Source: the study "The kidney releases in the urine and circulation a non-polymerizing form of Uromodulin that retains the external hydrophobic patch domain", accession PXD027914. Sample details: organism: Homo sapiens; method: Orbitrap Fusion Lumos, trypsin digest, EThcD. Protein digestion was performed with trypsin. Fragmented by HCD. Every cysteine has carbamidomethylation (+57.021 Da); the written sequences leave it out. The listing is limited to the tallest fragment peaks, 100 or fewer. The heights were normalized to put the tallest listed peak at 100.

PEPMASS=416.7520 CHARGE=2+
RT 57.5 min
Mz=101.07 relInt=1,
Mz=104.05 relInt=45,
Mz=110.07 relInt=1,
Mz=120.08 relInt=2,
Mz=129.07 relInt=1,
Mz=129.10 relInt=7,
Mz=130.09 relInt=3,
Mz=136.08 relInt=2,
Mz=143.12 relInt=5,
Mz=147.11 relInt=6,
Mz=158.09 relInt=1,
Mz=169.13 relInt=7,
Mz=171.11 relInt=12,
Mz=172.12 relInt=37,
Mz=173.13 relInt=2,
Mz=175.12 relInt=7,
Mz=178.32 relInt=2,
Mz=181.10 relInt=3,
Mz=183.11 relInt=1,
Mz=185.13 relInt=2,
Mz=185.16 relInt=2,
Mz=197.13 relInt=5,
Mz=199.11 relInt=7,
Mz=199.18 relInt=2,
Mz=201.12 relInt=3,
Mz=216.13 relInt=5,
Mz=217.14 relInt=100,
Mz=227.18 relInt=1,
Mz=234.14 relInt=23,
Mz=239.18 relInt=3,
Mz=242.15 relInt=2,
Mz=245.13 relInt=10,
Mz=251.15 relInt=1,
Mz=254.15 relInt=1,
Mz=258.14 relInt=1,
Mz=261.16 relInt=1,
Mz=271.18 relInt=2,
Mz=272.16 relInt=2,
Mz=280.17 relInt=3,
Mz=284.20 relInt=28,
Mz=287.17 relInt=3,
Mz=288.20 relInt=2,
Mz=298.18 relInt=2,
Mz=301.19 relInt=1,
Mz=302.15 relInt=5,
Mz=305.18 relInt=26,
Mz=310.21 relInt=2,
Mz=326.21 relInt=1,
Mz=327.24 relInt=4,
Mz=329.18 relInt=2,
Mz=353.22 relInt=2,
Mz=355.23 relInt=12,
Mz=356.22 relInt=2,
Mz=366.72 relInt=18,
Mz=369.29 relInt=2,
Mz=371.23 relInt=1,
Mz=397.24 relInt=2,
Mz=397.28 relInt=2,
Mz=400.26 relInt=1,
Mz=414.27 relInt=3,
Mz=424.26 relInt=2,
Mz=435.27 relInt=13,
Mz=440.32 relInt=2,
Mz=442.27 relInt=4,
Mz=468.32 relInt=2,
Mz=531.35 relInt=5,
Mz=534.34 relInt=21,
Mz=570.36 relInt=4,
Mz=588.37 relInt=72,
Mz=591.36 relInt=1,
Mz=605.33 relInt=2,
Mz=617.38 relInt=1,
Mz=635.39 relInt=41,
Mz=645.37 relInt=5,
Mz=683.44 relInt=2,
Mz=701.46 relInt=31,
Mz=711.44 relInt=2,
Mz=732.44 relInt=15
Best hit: MLGLLASK - almost certain
PTMs: none; Share of listed intensity explained: 62%; Cleavages seen: 6 of 7
Peak assignments: 147.11 -> y1, 234.14 -> y2, 305.18 -> y3, 531.35 -> y5, 588.37 -> y6, 701.46 -> y7, 245.13 -> b2, 302.15 -> b3, 129.10 -> y1-H2O, 130.09 -> y1-NH3, 216.13 -> y2-H2O, 287.17 -> y3-H2O, 400.26 -> y4-H2O, 201.12 -> y4-NH3++, 570.36 -> y6-H2O, 683.44 -> y7-H2O, 217.14 -> a2, 143.12 -> int LG-CO, 171.11 -> int LG, 185.13 -> int LA, 199.18 -> int LL-CO, 227.18 -> int LL, 254.15 -> int LAS-H2O, 272.16 -> int LAS, 284.20 -> int LGL, 355.23 -> int GLLA, 397.28 -> int LGLL, 104.05 -> imm M
Apparently also in the isolation window: VPTVFLR/2 at m/z 416.26, with 175.12 -> y1, 197.13 -> b2, 288.20 -> y2, 298.18 -> b3, 397.24 -> b4, 435.27 -> y3, 534.34 -> y4, 635.39 -> y5, 732.44 -> y6